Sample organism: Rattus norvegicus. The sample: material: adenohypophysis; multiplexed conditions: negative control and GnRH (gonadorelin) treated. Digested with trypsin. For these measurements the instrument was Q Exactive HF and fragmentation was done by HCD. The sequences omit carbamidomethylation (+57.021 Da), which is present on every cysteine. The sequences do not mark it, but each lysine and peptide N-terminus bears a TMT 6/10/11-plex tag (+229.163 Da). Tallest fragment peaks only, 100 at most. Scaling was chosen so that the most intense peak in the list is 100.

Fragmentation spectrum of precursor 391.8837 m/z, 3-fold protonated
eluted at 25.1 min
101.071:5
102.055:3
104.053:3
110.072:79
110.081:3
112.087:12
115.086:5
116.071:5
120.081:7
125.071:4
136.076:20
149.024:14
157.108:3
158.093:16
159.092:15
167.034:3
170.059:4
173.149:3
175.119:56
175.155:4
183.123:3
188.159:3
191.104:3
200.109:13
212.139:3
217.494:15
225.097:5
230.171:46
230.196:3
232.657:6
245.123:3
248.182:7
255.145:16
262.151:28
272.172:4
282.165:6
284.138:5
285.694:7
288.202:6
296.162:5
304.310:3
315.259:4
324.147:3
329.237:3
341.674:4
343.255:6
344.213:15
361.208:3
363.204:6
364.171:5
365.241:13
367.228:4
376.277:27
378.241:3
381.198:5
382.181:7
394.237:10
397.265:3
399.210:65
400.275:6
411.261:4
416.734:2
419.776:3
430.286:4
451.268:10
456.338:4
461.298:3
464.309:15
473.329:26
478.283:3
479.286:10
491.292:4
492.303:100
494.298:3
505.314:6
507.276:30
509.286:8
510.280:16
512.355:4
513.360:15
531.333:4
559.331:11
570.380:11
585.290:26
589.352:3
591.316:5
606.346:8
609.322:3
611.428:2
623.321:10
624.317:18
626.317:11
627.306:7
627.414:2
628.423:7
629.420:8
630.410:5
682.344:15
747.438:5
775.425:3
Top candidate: YVPWHSR, 98%
Chemical formula: C53[13C]4H81N14[15N]O12
Explained intensity: 52%
Bonds covered: 5 of 6
Residues whose order the peaks leave open: Y1-V2
Ions assigned:
- 110.072: imm(H)
- 112.087: imm(R-NH3)
- 136.076: imm(Y)
- 157.108: y1-H2O
- 158.093: y1-NH3
- 159.092: imm(W)
- 175.119: y1
- 191.104: y3-H2O++
- 200.109: y3++
- 225.097: HS internal
- 230.171: intact tag
- 245.123: y2-NH3
- 262.151: y2
- 284.138: PW internal
- 324.147: WH internal
- 341.674: y5++
- 365.241: a1
- 381.198: y3-H2O
- 382.181: y3-NH3
- 399.210: y3
- 464.309: a2
- 492.303: b2
- 585.290: y4
- 589.352: b3
- 682.344: y5